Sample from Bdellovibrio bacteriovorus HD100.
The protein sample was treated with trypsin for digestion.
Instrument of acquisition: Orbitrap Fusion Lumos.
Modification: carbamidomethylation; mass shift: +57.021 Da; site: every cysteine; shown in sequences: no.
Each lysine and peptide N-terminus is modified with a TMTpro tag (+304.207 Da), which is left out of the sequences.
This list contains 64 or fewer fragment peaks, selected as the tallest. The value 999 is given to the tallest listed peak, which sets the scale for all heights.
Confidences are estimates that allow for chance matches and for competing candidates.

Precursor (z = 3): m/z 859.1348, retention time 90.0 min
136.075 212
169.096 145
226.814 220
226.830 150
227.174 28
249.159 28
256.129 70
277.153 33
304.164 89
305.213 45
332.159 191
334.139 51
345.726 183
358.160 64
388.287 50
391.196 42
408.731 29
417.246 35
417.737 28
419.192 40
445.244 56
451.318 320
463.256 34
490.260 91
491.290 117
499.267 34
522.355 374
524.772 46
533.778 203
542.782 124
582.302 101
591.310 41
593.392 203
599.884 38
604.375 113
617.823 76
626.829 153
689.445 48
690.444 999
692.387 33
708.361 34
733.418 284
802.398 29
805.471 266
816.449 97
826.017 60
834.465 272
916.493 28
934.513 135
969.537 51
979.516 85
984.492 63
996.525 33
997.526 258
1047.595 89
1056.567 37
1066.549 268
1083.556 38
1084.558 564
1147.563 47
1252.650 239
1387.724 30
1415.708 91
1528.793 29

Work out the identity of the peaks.
451.318 is y1+; 522.355 is y2+; 593.392 is y3+; 690.444 is y4+; 345.726 is y4++; 805.471 is y5+; 934.513 is y6+; 1047.595 is y7+; 491.290 is b1+; 604.375 is b2+; 733.418 is b3+; 834.465 is b4+; 997.526 is b5+; 1084.558 is b6+; 1252.650 is b8+; 1415.708 is b9+; 1528.793 is b10+; 916.493 is y6-H2O+; 816.449 is b4-H2O+; 979.516 is b5-H2O+; 1066.549 is b6-H2O+; 969.537 is a5+; 1056.567 is a6+; 1387.724 is a9+; 169.096 is internal-PA; 227.174 is internal-LL; 249.159 is internal-YL-CO; 256.129 is internal-SPA; 277.153 is internal-YL; 332.159 is internal-PAY; 358.160 is internal-LED; 419.192 is internal-YSPA; 445.244 is internal-PAYL; 136.075 is imm. Y; 305.213 is cleaved tag

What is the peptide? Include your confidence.
  WLETYSPAYLLEDPAAK [0.99]